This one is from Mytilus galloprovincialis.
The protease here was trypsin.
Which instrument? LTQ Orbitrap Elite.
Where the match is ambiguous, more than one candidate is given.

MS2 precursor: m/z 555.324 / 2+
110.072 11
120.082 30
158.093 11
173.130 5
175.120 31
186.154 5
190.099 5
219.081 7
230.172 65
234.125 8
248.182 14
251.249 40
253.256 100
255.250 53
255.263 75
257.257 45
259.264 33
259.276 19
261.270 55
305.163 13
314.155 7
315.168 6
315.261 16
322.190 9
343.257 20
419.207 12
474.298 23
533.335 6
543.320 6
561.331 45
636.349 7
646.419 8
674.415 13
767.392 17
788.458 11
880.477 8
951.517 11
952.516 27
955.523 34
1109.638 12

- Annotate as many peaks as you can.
  y1 at 175.12, y2 at 322.19, y5 at 636.35, y6 at 767.39, b1 at 343.26, b2 at 474.30, b3 at 561.33, b4 at 674.42, b5 at 788.46, y1-NH3 at 158.09, y2-NH3 at 305.16, y3-NH3 at 419.21, b3-H2O at 543.32, a1 at 315.26, a3 at 533.34, a4 at 646.42, precursor at 1109.64, internal SLN at 315.17, imm(F) at 120.08, whole tag at 230.17

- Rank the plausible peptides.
  [TMT6plex]-IMSLNFR
Match probability: 98%